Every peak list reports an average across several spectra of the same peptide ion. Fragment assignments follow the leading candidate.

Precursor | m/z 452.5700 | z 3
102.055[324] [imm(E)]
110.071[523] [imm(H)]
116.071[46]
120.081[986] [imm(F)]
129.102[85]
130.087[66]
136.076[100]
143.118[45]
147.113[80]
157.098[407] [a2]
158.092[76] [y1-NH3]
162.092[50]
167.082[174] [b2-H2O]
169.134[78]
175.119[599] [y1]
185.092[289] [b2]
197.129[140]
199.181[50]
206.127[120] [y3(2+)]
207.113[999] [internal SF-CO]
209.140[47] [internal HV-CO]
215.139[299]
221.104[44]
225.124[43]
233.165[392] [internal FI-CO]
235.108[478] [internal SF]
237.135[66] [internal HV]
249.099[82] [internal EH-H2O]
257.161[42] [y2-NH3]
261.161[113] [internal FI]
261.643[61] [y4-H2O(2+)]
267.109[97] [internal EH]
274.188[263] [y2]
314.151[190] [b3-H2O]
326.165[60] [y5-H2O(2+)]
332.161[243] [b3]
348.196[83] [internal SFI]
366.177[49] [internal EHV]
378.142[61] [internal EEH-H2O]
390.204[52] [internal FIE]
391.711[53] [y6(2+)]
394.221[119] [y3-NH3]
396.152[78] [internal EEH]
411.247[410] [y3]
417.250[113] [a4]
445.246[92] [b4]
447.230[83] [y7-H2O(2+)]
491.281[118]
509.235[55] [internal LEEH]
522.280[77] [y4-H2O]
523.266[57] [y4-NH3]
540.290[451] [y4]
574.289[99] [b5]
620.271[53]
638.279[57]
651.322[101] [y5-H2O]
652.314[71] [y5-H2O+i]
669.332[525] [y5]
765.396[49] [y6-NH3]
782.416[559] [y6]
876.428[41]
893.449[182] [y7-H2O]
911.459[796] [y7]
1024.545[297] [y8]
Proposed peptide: PSFIELEEHVR (99%)
Formula: C61H94N16O19 | Calculated monoisotopic mass: 1354.6881 Da | Matched intensity: 89% | Order not shown by the fragments: P1-S2

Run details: Sampled organism(s): Escherichia coli. Fragmentation = HCD.